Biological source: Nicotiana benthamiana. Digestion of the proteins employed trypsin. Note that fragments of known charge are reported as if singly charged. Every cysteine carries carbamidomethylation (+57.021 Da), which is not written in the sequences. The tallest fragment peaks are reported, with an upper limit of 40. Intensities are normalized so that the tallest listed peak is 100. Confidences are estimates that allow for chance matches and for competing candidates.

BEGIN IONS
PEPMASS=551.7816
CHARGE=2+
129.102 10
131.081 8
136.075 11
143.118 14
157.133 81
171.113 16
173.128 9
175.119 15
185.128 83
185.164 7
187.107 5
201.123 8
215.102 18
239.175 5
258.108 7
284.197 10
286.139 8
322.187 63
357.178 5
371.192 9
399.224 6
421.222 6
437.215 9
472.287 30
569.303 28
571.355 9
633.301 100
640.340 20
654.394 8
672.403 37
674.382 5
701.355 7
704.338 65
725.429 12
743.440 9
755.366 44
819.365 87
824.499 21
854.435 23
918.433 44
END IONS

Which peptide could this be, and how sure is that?
ALVDAPDM[Oxidation]VR
Posterior probability: 0.99
Other contenders: none close

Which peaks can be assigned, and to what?
y1 175.119
y3 421.222
y5 633.301
y6 704.338
y7 819.365
y8 918.433
b2 185.128
b3 284.197
b4 399.224
y5-CH4SO 569.303
y6-CH4SO 640.340
y7-CH4SO 755.366
y8-CH4SO 854.435
a2 157.133
internal VD-CO 187.107
internal VD 215.102
internal VDA 286.139

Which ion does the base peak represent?
The m/z 633.301 peak is y5, meaning the last 5 residues (PDMVR), charge 1+.

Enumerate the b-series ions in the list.
b2, b3 and b4.

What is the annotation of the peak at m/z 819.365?
mz=819.365; ion=y7; description=the last 7 residues (DAPDMVR), charge 1+

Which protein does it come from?
60S ribosomal protein L14-1 (LOC104210692, A0A1U7UYX7, Nicotiana sylvestris), residues 36 to 45; the same sequence is also encoded elsewhere (other genes: 2).